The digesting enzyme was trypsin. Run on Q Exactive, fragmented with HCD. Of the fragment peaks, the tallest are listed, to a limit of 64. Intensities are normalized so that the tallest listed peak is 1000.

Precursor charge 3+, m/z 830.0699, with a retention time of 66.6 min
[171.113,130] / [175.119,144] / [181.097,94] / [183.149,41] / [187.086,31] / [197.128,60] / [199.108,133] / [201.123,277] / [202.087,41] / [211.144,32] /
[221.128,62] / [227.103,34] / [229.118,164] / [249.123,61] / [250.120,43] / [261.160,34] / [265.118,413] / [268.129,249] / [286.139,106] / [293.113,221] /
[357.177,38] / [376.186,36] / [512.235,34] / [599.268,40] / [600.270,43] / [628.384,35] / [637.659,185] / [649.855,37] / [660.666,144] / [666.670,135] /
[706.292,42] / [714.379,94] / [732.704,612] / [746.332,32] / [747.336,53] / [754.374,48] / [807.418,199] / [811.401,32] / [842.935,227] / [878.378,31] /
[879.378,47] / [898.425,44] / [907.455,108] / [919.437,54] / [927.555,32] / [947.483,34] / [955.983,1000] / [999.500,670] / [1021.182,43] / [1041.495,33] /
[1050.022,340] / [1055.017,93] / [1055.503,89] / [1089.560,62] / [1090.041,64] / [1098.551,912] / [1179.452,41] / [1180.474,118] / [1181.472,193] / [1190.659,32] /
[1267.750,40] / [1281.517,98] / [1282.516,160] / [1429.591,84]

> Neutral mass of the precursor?
2487.188 Da, i.e. (m/z − 1.00728) × 3.

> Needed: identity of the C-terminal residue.
Arginine [R].

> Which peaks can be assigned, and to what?
175.12 -> y1 +R | 649.86 -> y11^2+ | 714.38 -> y12^2+ +E | 807.42 -> y13^2+ +W | 842.94 -> y14^2+ +A | 907.46 -> y15^2+ +E | 955.98 -> y16^2+ +P | 999.50 -> y17^2+ +S | 1050.02 -> y18^2+ +T | 1098.55 -> y19^2+ +P | 732.70 -> y19^3+ | 293.11 -> b2 +YE | 1090.04 -> y19-NH3^2+ | 265.12 -> a2 | 171.11 -> internal-PT-CO | 181.10 -> internal-PT-H2O | 199.11 -> internal-PT | 201.12 -> internal-VT | 227.10 -> internal-EP | 229.12 -> internal-EV | 268.13 -> internal-PTS-H2O | 286.14 -> internal-PTS | 512.24 -> internal-PTSPE

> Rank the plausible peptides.
YEPTSPEAWEEVVVTVERPDR
Reliability: 99%
Lower-ranked matches: n/a